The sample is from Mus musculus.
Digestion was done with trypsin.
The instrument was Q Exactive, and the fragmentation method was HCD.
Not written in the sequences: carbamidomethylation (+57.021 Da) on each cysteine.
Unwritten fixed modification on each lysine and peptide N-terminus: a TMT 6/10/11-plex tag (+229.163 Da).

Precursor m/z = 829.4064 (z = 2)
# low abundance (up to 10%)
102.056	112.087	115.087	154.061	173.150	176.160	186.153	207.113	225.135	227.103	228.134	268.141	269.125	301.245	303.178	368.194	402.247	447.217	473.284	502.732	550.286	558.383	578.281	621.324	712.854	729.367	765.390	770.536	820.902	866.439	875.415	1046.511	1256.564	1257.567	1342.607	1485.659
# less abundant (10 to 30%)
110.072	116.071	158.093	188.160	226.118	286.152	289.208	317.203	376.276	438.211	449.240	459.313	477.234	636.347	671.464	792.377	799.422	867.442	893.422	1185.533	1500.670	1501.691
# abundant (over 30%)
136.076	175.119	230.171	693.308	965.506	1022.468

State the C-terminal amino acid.
That is arginine (R).

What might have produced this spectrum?
SCTDVTEYAVQR
Assignment confidence: 0.99

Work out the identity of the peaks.
175.119 is y1 | 303.178 is y2 | 402.247 is y3 | 473.284 is y4 | 636.347 is y5 | 765.390 is y6 | 866.439 is y7 | 965.506 is y8 | 317.203 is b1 | 477.234 is b2 | 578.281 is b3 | 693.308 is b4 | 792.377 is b5 | 893.422 is b6 | 1022.468 is b7 | 1185.533 is b8 | 1256.564 is b9 | 158.093 is y1-NH3 | 286.152 is y2-NH3 | 875.415 is b6-H2O | 289.208 is a1 | 449.240 is a2 | 550.286 is a3 | 820.902 is precursor-NH3++ | 228.134 is int. VQ | 102.056 is imm. E | 112.087 is imm. R-NH3 | 136.076 is imm. Y | 230.171 is tag ion | 1257.567 is b9 isotope

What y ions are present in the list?
y1, y2, y3, y4, y5, y6, y7 and y8.

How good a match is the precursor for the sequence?
That is an error of +0.1 ppm, since the calculated m/z is 829.4063.

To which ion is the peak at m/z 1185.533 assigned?
m/z 1185.533 is labelled b8, which refers to the first 8 residues (SCTDVTEY), charge 1+.

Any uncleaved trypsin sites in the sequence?
Count: 0.